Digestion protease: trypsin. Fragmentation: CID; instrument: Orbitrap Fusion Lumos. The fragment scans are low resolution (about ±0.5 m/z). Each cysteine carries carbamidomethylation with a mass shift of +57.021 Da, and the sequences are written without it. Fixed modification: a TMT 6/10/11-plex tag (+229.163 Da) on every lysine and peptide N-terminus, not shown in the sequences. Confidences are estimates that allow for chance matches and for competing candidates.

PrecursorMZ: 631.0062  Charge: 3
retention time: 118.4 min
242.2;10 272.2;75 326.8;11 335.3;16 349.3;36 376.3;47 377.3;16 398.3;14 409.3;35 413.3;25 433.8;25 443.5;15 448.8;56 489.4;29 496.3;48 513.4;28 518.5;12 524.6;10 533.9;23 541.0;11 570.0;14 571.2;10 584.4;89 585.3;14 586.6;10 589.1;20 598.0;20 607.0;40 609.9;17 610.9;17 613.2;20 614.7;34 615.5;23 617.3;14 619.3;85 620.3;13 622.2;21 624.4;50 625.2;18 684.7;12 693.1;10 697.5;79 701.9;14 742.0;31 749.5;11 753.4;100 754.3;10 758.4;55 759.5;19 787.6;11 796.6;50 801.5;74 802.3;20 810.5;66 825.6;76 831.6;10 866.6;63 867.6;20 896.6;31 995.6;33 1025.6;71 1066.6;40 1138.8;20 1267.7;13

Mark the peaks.
272.2 y_2 +PR
409.3 y_3 +H
496.3 y_4 +S
624.4 y_5 +Q
753.4 y_6 +E
866.6 y_7 +L
433.8 y_7++
995.6 y_8 +E
1066.6 y_9 +A
533.9 y_9++
598.0 y_10++ +Q
398.3 b_2 +PA
584.4 b_3 +W
697.5 b_4 +L
825.6 b_5 +Q
896.6 b_6 +A
1025.6 b_7 +E
513.4 b_7++
1138.8 b_8 +L
570.0 b_8++
1267.7 b_9 +E
742.0 b_11++ +QS
810.5 b_12++ +H
489.4 y_8-H2O++
801.5 b_12-H2O++
585.3 b_3 iso1
625.2 y_5 iso1
754.3 y_6 iso1
867.6 y_7 iso1

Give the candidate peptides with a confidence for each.
PAWLQAELEQSHPR 0.99